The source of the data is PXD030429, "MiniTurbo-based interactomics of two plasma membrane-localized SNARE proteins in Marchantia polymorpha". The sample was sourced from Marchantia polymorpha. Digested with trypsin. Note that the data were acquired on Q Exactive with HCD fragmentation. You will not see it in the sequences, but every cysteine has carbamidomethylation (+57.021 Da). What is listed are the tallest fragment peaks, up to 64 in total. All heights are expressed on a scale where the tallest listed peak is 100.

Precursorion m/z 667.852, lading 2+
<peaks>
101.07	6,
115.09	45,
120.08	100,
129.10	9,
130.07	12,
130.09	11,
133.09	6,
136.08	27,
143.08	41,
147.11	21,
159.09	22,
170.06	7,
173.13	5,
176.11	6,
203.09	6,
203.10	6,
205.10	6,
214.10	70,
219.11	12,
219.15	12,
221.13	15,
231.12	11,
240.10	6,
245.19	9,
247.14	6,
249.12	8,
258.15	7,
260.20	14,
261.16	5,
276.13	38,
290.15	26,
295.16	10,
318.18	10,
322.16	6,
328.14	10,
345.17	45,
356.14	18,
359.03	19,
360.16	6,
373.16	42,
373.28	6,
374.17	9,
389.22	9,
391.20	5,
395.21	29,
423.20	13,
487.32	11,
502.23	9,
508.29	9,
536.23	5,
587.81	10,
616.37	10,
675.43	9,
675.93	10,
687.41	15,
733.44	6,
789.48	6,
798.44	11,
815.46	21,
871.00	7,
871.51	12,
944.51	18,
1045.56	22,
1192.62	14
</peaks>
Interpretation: [+43.0058]-VFTEQAENLLK
Confidence: probable
Alternative assignments: none
Molecular formula: C59H95N15O20 | Bond coverage: 10 of 10 | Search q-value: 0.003 | Residues whose order the peaks leave open: none
Annotation: 101.07 = immonium Q, 115.09 = a1, 120.08 = immonium F, 129.10 = y1-H2O, 130.09 = y1-NH3, 143.08 = b1, 147.11 = y1, 221.13 = internal-FT-CO, 249.12 = internal-FT, 260.20 = y2, 290.15 = b2, 373.28 = y3, 391.20 = b3, 487.32 = y4, 502.23 = b4-H2O, 587.81 = y10-H2O++, 616.37 = y5, 687.41 = y6, 798.44 = y7-NH3, 815.46 = y7, 944.51 = y8, 1045.56 = y9, 1192.62 = y10